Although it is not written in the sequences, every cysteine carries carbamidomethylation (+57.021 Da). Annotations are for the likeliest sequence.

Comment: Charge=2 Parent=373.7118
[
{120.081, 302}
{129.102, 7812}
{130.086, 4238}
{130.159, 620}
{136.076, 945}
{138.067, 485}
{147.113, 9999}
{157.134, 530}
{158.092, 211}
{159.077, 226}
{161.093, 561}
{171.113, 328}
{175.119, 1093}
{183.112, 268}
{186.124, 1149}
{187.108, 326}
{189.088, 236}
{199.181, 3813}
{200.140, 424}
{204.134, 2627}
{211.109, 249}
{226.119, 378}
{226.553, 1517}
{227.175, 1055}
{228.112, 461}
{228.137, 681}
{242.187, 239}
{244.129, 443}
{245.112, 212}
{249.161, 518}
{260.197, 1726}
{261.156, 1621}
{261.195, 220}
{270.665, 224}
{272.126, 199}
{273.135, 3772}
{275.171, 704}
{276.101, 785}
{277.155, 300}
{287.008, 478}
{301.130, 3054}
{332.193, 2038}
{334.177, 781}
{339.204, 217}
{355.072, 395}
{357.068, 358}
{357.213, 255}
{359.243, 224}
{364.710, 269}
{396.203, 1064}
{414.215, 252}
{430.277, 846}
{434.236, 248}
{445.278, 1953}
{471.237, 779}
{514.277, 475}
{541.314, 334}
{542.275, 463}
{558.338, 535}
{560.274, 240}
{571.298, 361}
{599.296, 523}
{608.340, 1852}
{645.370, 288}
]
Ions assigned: 175.119: y1, 359.243: y3, 430.277: y4, 558.338: y5, 645.370: y6, 189.088: b2, 158.092: y1-NH3, 541.314: y5-NH3, 161.093: a2, 364.710: parent-H2O++
Sequences that fit: {"TSQAAIR": 0.90}
Modifications: none | Chemical formula: C30H55N11O11 | Theoretical neutral mass: 745.4083 Da | Error: +1.1 ppm | Explained intensity: 7% | Backbone bonds with an ion: 5 of 6 | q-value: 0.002 | Species: Fervidobacterium changbaicum | Neutral mass: 745.409 Da
Probable second peptide in the scan: HYLGAGK, charge 2, m/z 373.20; its peaks: 147.113: y1, 204.134: y2, 275.171: y3, 301.130: b2, 332.193: y4, 414.215: b3, 445.278: y5, 471.237: b4, 542.275: b5, 599.296: b6, 608.340: y6

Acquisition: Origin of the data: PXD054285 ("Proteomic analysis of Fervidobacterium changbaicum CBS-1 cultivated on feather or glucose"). The material is from Fervidobacterium changbaicum. Protein cleavage by trypsin. Instrument for these spectra: Orbitrap Exploris 480.